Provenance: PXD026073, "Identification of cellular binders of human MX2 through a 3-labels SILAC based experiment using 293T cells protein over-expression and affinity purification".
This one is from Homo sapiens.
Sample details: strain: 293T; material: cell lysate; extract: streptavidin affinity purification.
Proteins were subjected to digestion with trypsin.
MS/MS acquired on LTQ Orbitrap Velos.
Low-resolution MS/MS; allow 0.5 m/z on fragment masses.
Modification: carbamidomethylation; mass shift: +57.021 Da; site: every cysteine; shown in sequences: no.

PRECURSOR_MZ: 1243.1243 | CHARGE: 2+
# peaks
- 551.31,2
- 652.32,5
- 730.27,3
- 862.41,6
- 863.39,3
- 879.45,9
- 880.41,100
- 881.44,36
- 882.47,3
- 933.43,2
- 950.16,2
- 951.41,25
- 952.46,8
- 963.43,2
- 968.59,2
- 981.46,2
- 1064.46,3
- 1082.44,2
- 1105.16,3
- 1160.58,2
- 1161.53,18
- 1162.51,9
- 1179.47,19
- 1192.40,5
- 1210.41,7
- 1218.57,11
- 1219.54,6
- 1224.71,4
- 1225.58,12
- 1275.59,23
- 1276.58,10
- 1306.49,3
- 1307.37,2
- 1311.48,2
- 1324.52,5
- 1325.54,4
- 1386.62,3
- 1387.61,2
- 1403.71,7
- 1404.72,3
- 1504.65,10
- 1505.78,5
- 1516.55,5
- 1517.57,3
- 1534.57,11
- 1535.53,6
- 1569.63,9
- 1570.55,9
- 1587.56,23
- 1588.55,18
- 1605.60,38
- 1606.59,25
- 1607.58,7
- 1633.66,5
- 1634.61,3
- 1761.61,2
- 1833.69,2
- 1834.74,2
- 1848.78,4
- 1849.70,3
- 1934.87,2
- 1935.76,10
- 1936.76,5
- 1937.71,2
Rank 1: YLSSVSSQETQGGPLAPMTGTIEK[Label:2H(4)] - near certain, 99%
Mods: a SILAC label on K24
Elemental formula: C106H169[2H]4N27O39S
Explained intensity: 83%
Backbone bonds with an ion: 13 of 23
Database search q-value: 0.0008
Measured neutral mass: 2484.234 Da
Fragment annotation:
551.31  y5
652.32  y6
862.41  y8-H2O
880.41  y8
881.44  y8 iso1
933.43  y9-H2O
951.41  y9
952.46  y9 iso1
963.43  b9-H2O
968.59  y19++
1082.44  b10
1105.16  y22++
1161.53  y11
1162.51  y11 iso1
1192.40  b11-H2O
1210.41  b11
1218.57  y12
1219.54  y12 iso1
1275.59  y13
1276.58  y13 iso1
1306.49  b13-H2O
1324.52  b13
1325.54  b13 iso1
1386.62  y14-NH3
1387.61  y14-NH3 iso1
1403.71  y14
1404.72  y14 iso1
1504.65  y15
1505.78  y15 iso1
1516.55  b15-H2O
1534.57  b15
1535.53  b15 iso1
1587.56  b16-H2O
1588.55  b16-H2O iso1
1605.60  b16
1606.59  b16 iso1
1633.66  y16
1634.61  y16 iso1
1833.69  b18
1834.74  b18 iso1
1848.78  y18
1849.70  y18 iso1
1934.87  b19
1935.76  y19
1936.76  y19 iso1